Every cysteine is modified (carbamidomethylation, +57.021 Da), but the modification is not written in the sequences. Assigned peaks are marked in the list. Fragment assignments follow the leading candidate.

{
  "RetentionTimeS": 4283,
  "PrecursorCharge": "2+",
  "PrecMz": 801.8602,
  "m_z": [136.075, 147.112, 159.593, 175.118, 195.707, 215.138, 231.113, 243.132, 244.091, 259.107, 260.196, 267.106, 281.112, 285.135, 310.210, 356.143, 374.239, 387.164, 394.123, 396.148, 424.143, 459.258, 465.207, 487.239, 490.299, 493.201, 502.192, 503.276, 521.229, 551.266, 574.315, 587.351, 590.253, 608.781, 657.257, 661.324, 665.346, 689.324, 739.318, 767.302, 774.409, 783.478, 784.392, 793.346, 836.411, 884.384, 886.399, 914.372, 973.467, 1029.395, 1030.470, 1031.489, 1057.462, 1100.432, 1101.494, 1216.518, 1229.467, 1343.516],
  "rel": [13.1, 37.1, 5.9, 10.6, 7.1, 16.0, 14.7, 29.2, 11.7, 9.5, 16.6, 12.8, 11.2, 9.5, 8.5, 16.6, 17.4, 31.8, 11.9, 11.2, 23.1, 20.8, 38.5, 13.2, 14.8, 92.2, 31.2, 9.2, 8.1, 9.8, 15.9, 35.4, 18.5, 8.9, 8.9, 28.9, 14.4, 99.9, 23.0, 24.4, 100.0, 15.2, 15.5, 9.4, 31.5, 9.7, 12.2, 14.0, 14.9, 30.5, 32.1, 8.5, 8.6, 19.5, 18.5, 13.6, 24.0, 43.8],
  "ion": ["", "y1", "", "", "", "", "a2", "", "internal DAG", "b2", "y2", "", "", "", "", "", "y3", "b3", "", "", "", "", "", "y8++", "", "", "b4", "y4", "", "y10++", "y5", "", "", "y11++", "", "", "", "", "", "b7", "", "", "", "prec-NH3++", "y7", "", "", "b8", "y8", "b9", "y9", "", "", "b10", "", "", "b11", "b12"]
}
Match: (-17.03)-QFQDAGHFDAENIK, probability 0.99
Modified residues: cyclisation to pyroglutamate on the N-terminus
Explained intensity: 37%
Protein: Spectrin alpha chain, non-erythrocytic 1 (SPTAN1, Q13813)
Location: 743-756
Species: Homo sapiens
Measured neutral mass: 1601.706 Da

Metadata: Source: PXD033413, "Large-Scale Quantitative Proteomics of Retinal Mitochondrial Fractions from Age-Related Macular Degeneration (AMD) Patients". Material from Homo sapiens was analysed. Experimental condition: material: retinal pigment epithelium, organelle-enriched fraction; clinical group: no AMD (Minnesota Grading System stage 1). Proteins were cut into peptides with trypsin. Measurements were performed with Orbitrap Fusion Lumos as the instrument.